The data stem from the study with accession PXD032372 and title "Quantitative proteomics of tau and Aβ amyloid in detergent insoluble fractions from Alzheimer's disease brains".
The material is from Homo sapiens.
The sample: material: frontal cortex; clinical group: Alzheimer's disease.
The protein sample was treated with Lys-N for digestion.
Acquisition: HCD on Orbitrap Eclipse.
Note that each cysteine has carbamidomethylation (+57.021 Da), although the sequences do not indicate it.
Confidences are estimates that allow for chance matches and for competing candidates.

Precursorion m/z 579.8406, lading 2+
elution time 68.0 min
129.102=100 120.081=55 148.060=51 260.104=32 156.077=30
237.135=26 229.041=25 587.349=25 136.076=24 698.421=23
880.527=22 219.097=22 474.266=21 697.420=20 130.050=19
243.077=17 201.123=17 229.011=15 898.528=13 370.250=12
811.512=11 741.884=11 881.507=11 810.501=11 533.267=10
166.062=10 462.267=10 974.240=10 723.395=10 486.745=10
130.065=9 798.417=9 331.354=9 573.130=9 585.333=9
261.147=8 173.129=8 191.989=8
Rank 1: KLQSQLLSLE (confidence 50%); alternatively KLQSQLLSIE (confidence 50%)
Leucine and isoleucine cannot be told apart here.
Neutral mass: 1157.667 Da
What each peak is for the first candidate: 148.06 y1 +E; 261.15 y2 +L; 370.25 b3 +KLQ; 585.33 b5 +SQ; 698.42 b6 +L; 811.51 b7 +L; 898.53 b8 +S; 130.05 y1-18; 880.53 b8-18; 881.51 b8-17